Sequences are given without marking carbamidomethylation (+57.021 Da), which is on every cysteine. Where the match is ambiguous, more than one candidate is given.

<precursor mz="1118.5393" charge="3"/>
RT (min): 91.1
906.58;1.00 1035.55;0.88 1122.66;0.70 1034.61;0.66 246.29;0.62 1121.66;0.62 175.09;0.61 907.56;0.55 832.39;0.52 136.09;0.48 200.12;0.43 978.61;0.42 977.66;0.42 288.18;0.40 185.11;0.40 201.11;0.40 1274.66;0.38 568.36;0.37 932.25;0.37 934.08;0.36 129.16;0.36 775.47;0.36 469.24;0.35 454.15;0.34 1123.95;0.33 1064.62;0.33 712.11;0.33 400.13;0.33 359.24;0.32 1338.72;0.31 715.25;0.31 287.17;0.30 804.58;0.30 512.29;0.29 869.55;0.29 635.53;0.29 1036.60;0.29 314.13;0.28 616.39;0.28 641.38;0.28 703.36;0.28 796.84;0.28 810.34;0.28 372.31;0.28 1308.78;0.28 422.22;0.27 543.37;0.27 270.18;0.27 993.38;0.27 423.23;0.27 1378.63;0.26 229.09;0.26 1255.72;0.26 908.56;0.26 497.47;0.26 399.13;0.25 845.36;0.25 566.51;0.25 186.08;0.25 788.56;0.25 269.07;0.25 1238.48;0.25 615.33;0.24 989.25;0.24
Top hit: YVHFTTEGAGAESAQLAELAADSGAGTNQFIAR (confidence 90%)
Modified residues: none
Formula: C145H221N41O51
Calculated monoisotopic mass: 3352.5960 Da
Precursor mass error: +0.0 ppm
Intensity explained: 35%
Bonds covered: 13 of 32
Protein's organism: Mycolicibacterium smegmatis
Order not fixed by the main ion series: V2-H3, F4-Q15, A17-E18, A20-D22, G26-F30
Peak identities:
- 136.09: Y immonium
- 175.09: y1
- 246.29: y2
- 359.24: y3
- 372.31: a3
- 400.13: b3
- 616.39: y5-H2O
- 775.47: b15^2
- 832.39: b16^2
- 906.58: y8
- 907.56: y8 isotope
- 932.25: b18^2
- 977.66: y9
- 1034.61: y10
- 1064.62: y32^3
- 1121.66: y11
- 1378.63: y14

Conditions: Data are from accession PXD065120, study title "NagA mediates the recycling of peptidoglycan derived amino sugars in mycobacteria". In terms of species, the sample is from Mycolicibacterium smegmatis. Experimental condition: material: whole cells; medium: Middlebrook 7H9; time: mid-exponential phase (OD600 0.8); genotype: wild type. Proteins were proteolysed with trypsin. The mass spectrometer used for acquisition was Orbitrap Fusion. Low-resolution MS/MS; allow 0.5 m/z on fragment masses.